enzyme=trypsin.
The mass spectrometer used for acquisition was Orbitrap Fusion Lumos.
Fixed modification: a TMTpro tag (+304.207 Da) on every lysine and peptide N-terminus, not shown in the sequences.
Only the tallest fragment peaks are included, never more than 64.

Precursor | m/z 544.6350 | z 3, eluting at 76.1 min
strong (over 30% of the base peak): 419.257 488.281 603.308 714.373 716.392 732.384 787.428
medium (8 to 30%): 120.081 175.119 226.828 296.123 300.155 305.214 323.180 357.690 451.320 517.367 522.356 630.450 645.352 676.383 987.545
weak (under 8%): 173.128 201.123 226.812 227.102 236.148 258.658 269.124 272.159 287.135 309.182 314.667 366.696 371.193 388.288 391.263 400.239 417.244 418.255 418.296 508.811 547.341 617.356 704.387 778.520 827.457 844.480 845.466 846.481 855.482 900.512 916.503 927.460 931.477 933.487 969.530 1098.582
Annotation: SL-CO internal (173.128), y1 (175.119), SL internal (201.123), PE internal (227.102), SLA internal (272.159), y2-NH3 (287.135), ALD internal (300.155), cleaved tag (305.214), ALDA internal (371.193), a1 (391.263), y3 (417.244), b1 (419.257), y4 (488.281), y5 (603.308), a3 (617.356), b3 (645.352), a4 (704.387), b4-H2O (714.373), y6 (716.392), b4 (732.384), y7 (787.428), b5-H2O (827.457), b5 (845.466), y8 (900.512), b6 (916.503), y9-H2O (969.530), y9 (987.545), y10-H2O (1098.582)
ID: NPESLALDAIER
Certainty: 99%
Also possible: none close
Chemical formula: C64[13C]7H119N17[15N]2O24
Calculated mass: 1630.8851 Da
Cleavages seen: 9 of 11
Precursor neutral mass: 1630.883 Da
Residues whose order the peaks leave open: P2-E3, I10-E11